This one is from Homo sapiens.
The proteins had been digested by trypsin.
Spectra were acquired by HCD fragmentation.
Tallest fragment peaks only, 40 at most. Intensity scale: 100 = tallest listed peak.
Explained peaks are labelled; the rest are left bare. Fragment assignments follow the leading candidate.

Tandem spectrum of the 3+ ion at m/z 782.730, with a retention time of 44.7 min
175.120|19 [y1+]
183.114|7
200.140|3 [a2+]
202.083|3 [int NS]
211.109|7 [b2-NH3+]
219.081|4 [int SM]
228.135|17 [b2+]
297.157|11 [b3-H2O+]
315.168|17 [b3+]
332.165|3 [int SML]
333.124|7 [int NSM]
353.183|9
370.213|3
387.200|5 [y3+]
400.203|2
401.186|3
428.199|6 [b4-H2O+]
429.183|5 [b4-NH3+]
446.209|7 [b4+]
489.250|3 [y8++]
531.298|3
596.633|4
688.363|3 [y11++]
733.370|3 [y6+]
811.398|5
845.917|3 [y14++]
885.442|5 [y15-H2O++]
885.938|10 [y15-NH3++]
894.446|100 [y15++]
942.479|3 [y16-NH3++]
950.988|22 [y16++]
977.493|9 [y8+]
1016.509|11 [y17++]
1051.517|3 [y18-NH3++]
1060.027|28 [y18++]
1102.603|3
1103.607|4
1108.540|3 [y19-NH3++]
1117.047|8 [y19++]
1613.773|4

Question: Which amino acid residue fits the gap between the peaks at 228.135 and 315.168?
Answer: Gap 87.033: serine (S), residue mass 87.032.

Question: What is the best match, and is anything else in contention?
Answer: LNSMLPEGERLEPFSMKPDR [0.99]

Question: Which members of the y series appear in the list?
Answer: y1, y3, y6, y8, y11, y14, y15, y16, y17, y18 and y19.

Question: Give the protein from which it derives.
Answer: BLOC-1-related complex subunit 5 (BORCS5, Q969J3), residues 173 to 192.

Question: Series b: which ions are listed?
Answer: b2, b3 and b4.